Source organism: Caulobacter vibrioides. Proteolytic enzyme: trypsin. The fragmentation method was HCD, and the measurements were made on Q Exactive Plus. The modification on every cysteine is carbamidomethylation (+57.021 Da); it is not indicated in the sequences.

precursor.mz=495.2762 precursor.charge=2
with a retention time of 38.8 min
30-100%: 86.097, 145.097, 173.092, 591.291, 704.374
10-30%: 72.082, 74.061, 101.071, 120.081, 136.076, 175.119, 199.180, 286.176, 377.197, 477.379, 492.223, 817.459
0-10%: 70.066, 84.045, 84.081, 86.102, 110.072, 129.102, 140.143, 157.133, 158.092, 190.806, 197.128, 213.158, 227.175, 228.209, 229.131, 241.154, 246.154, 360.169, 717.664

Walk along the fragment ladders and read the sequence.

Precursor (2+) at m/z 495.2762: neutral mass 988.538 Da.

Here is the y series, read from the C-terminus and starting from water plus a proton (19.018):
y1 175.119: +156.101 = R
y2 246.154: +71.035 = A
y3 377.197: +131.043 = M
y4 492.223: +115.026 = D
y5 591.291: +99.068 = V
y6 704.374: +113.083 = L/I
y7 817.459: +113.085 = L/I
Remainder from the last y ion to MH+: 172.09 = a gap that may be A + T (this step gives no order)

For the b series, read from the N-terminus and start from a proton (1.007):
b2 173.092: +172.085 = a gap that may be A + T (this step gives no order)
b3 286.176: +113.084 = L/I

Together the steps give [gap 172.085]LLVDMAR, with each open stretch written as its mass. Leu and Ile weigh the same, so both are written L.

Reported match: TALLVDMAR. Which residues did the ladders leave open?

172.085 Da is TA, whose residues add up to 172.085.
Whole peptide: calculated 988.538 Da, measured 988.538.

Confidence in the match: confident, 99%
Fragment ions:
72.082,immonium V
74.061,a1+
86.097,immonium L/I
145.097,a2+
158.092,y1-NH3+
173.092,b2+
175.119,y1+
199.180,int. LL-CO
213.158,int. LV
227.175,int. LL
229.131,y2-NH3+
246.154,y2+
286.176,b3+
360.169,y3-NH3+
377.197,y3+
492.223,y4+
591.291,y5+
704.374,y6+
817.459,y7+